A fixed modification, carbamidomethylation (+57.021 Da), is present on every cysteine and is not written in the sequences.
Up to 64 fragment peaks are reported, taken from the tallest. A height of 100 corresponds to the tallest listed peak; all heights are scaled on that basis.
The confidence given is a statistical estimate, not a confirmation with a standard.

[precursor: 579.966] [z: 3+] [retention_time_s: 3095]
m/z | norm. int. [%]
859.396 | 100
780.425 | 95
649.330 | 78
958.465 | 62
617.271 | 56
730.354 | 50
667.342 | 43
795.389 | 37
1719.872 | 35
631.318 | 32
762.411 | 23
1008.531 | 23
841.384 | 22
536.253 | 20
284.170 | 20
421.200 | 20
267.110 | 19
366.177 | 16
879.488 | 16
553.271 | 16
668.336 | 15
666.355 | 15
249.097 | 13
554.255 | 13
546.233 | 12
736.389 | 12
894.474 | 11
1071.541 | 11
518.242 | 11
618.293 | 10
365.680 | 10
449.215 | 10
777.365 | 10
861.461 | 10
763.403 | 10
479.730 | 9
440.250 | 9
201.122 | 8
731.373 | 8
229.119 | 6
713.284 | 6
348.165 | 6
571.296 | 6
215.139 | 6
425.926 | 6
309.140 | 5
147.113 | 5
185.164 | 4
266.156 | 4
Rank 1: EHVTSILVEIAM[Oxidation]DHK 0.99
PTMs: oxidation on M12; Molecular formula: C75H124N20O25S; Calculated monoisotopic mass: 1736.8767 Da; Backbone bonds with an ion: 11 of 14; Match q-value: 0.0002; Precursor neutral mass: 1736.876 Da; Order not fixed by the main ion series: E1-H2, T4-S5, M12-D13
Ion assignments:
y1: 147.11
y2: 284.17
y4: 546.23
y5: 617.27
y5++: 309.14
y6: 730.35
y6++: 365.68
y7: 859.40
y8: 958.47
y8++: 479.73
y9: 1071.54
y13++: 736.39
b2: 267.11
b3: 366.18
b5: 554.26
b6: 667.34
b7: 780.43
b8: 879.49
b8++: 440.25
b9: 1008.53
y5-CH4SO: 553.27
y6-CH4SO: 666.36
y7-H2O: 841.38
y7-H2O++: 421.20
b2-H2O: 249.10
b3-H2O: 348.17
b4-H2O: 449.22
b5-H2O: 536.25
b6-H2O: 649.33
b7-H2O: 762.41
int(VT): 201.12
int(VE): 229.12

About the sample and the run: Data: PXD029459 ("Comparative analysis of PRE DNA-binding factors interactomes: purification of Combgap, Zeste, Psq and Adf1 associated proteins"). The biological source of the sample is Drosophila melanogaster. Conditions of this sample: strain: S2 cells; material: nuclear extract; extract: immunoprecipitation eluate. Enzyme used for proteolysis: trypsin. Which instrument? Orbitrap Fusion Lumos.